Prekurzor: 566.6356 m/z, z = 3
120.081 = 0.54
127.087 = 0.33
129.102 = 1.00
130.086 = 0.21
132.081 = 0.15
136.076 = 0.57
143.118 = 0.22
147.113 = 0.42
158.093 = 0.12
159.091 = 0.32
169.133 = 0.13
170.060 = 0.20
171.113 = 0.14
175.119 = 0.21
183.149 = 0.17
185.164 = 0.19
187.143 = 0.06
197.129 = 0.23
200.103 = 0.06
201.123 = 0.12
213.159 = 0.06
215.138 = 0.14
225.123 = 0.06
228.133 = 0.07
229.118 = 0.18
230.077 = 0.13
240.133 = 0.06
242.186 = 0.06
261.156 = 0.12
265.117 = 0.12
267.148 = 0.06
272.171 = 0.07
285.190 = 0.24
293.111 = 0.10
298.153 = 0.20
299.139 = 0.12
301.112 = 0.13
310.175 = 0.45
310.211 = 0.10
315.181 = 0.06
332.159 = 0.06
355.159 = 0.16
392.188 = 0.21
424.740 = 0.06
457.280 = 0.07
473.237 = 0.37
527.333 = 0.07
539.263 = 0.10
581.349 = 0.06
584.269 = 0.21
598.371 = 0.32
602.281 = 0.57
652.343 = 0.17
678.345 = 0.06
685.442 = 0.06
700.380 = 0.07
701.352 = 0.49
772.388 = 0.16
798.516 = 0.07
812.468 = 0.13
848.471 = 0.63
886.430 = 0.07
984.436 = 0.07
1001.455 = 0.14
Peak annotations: 147.11: y1 +K, 310.18: y2 +Y, 473.24: y3 +Y, 602.28: y4 +E, 701.35: y5 +V, 772.39: y6 +A, 886.43: y7 +N, 1001.46: y8 +D, 315.18: b2 +WK, 158.09: b2++, 527.33: b4 +LV, 598.37: b5 +A, 812.47: b7 +VD, 129.10: y1-H2O, 130.09: y1-NH3, 584.27: y4-H2O, 984.44: y8-NH3, 298.15: b2-NH3, 581.35: b5-NH3, 143.12: VA-CO internal, 171.11: VA internal, 185.16: LV-CO internal, 201.12: VE-CO internal, 213.16: LV internal, 229.12: VE internal, 230.08: DN internal, 242.19: KL internal, 265.12: EY-CO internal, 293.11: EY internal, 301.11: DNA internal, 136.08: Imm-Y, 159.09: Imm-W
Call: WKLVAVDNAVEYYK, probability 0.99
Molecular formula: C81H120N18O22 | Bond coverage: 11 of 13 | Protein match: Uncharacterized protein (DPMN_194090, A0A9D3Y3I4) | Order not shown by the fragments: W1-K2, L3-V4

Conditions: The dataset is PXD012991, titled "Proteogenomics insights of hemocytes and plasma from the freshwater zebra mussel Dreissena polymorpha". Derived from Dreissena polymorpha. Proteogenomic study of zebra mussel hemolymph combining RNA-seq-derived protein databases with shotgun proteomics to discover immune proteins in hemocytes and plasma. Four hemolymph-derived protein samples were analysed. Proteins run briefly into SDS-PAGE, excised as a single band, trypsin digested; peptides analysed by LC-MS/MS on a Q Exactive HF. Proteins were cut into peptides with trypsin.